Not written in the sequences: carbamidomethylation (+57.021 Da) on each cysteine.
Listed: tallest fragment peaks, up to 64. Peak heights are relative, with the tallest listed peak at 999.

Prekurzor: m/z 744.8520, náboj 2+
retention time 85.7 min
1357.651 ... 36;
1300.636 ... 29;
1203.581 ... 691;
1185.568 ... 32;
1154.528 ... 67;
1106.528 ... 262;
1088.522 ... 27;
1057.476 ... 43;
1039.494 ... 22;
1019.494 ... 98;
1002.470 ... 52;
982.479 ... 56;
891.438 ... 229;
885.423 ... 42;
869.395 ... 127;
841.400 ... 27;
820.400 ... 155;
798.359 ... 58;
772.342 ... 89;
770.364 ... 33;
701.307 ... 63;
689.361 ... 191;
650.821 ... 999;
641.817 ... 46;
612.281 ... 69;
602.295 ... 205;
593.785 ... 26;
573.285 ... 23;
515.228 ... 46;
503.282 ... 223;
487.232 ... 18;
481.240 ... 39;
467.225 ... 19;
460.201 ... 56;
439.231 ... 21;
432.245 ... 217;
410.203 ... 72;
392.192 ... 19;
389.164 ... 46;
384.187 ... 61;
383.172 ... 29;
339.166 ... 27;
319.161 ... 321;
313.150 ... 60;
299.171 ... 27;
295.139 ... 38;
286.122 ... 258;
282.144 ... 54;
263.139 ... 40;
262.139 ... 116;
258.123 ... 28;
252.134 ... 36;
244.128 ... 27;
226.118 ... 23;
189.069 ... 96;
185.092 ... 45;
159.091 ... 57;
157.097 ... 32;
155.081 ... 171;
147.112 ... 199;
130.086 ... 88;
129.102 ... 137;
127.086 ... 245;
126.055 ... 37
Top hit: MGPPSQAMWALGDK
Reliability: 0.99
Mods: none | Calculated mass: 1487.6901 Da | Explained intensity: 88% | Bond coverage: 13 of 13 | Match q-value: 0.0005
Fragment matches:
1357.651 ... 36 y13+;
1300.636 ... 29 y12+;
1203.581 ... 691 y11+;
1185.568 ... 32 y11-H2O+;
1154.528 ... 67 ?;
1106.528 ... 262 y10+;
1088.522 ... 27 y10-H2O+;
1057.476 ... 43 ?;
1039.494 ... 22 ?;
1019.494 ... 98 y9+;
1002.470 ... 52 y9-NH3+;
982.479 ... 56 ?;
891.438 ... 229 y8+;
885.423 ... 42 ?;
869.395 ... 127 ?;
841.400 ... 27 ?;
820.400 ... 155 y7+;
798.359 ... 58 ?;
772.342 ... 89 ?;
770.364 ... 33 ?;
701.307 ... 63 int. PSQAMW;
689.361 ... 191 y6+;
650.821 ... 999 y12++;
641.817 ... 46 y12-H2O++;
612.281 ... 69 int. PPSQAM;
602.295 ... 205 y11++;
593.785 ... 26 y11-NH3++;
573.285 ... 23 ?;
515.228 ... 46 int. PSQAM;
503.282 ... 223 y5+;
487.232 ... 18 ?;
481.240 ... 39 int. PPSQA;
467.225 ... 19 ?;
460.201 ... 56 int. AMWA;
439.231 ... 21 ?;
432.245 ... 217 y4+;
410.203 ... 72 int. PPSQ;
392.192 ... 19 ?;
389.164 ... 46 int. AMW;
384.187 ... 61 int. PSQA;
383.172 ... 29 b4+;
339.166 ... 27 int. GPPS;
319.161 ... 321 y3+;
313.150 ... 60 int. PSQ;
299.171 ... 27 ?;
295.139 ... 38 int. PSQ-H2O;
286.122 ... 258 b3+;
282.144 ... 54 int. PPS;
263.139 ... 40 ?;
262.139 ... 116 y2+;
258.123 ... 28 a3+;
252.134 ... 36 int. GPP;
244.128 ... 27 y2-H2O+;
226.118 ... 23 ?;
189.069 ... 96 b2+;
185.092 ... 45 int. PS;
159.091 ... 57 immonium W;
157.097 ... 32 int. PS-CO;
155.081 ... 171 int. GP;
147.112 ... 199 y1+;
130.086 ... 88 y1-NH3+;
129.102 ... 137 y1-H2O+;
127.086 ... 245 int. GP-CO;
126.055 ... 37 ?

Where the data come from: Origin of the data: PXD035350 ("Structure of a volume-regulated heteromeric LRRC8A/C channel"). Species in the dataset: Homo sapiens and Mus musculus. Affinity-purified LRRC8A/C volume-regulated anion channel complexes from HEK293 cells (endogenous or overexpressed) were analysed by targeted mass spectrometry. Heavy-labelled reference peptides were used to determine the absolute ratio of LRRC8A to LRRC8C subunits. Proteolysis was carried out with trypsin. MS/MS acquired on Orbitrap Exploris 480.